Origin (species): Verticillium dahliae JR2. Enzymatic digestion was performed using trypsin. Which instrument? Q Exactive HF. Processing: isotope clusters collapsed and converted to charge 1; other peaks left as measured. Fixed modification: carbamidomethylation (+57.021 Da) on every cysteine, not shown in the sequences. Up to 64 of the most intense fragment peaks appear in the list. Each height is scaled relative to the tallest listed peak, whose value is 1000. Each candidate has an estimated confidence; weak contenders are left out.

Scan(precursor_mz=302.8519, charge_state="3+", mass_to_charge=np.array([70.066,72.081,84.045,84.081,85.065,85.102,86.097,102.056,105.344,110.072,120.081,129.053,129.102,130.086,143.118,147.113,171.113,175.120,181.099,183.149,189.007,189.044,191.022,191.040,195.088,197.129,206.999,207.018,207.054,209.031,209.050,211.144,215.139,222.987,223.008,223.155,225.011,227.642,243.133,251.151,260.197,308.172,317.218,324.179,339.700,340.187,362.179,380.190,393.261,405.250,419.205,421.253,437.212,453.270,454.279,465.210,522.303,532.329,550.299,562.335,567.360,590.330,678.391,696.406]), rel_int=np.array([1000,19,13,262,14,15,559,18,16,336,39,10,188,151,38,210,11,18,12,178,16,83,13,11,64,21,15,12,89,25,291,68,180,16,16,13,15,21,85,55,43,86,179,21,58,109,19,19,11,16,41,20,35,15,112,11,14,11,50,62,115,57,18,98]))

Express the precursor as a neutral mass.
905.534 Da, where the mass equals 3 times (m/z − 1.00728).

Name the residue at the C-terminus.
K = lysine.

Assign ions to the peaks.
imm(P) (70.066), imm(E-H2O) (84.045), imm(K-NH3) (84.081), imm(L/I) (86.097), imm(E) (102.056), imm(H) (110.072), y1-H2O (129.102), y1-NH3 (130.086), int. GL-CO (143.118), y1 (147.113), int. GL (171.113), a2 (183.149), int. HG (195.088), b2 (211.144), int. LE-CO (215.139), int. LH-CO (223.155), y4++ (227.642), int. LE (243.133), int. LH (251.151), y2 (260.197), int. LHG (308.172), y3 (317.218), b6++ (324.179), y6-H2O++ (339.700), b3 (340.187), int. ELH-H2O (362.179), int. ELH (380.190), y7++ (405.250), int. LHGL (421.253), int. ELHG (437.212), b4 (453.270), y4 (454.279), a5 (562.335), y5 (567.360), b5 (590.330), y6-H2O (678.391), y6 (696.406)

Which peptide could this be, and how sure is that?
- PLELHGLK | 0.99

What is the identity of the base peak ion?
The ion at m/z 70.066 is imm(P), corresponding to the immonium ion of proline.

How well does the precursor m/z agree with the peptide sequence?
The calculated value is m/z 302.8518, and the resulting error is +0.5 ppm.

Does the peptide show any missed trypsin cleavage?
No missed cleavages.